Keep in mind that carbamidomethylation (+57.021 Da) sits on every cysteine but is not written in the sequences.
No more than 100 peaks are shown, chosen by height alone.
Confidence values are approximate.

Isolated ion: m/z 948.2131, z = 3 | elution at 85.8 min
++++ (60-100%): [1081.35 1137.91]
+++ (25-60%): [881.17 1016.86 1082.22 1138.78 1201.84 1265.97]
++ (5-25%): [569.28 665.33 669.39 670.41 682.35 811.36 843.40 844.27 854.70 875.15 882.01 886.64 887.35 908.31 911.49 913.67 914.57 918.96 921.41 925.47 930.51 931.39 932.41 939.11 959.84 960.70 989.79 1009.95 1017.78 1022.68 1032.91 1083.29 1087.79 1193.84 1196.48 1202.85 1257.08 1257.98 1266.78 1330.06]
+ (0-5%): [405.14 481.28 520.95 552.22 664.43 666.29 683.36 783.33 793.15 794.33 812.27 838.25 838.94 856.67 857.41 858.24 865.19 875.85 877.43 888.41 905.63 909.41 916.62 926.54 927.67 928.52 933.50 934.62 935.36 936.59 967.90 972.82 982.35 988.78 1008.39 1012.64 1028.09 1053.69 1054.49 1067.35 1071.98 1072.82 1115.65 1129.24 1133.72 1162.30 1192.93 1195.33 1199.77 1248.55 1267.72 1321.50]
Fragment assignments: 669.39 y(6), 959.84 y(18)++, 1016.86 y(19)++, 1081.35 y(20)++, 1137.91 y(21)++, 1201.84 y(22)++, 1265.97 y(23)++, 569.28 b(5), 682.35 b(6), 811.36 b(7), 925.47 b(8), 552.22 b(5)-NH3, 665.33 b(6)-NH3, 794.33 b(7)-NH3, 670.41 y(6) isotope, 683.36 b(6) isotope, 812.27 b(7) isotope, 926.54 b(8) isotope
Likeliest peptide: AIQQQIENPLAQQILSGELVPGKVIR, probability 90%
Calculated mass: 2841.6076 Da | Error: +3.5 ppm | Matched intensity: 40% | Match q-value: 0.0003 | Measured neutral mass: 2841.617 Da

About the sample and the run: Digestion enzyme: trypsin. The spectra come from LTQ Orbitrap Elite, and fragmentation was by CID. Expect fragment mass errors of up to 0.5 m/z.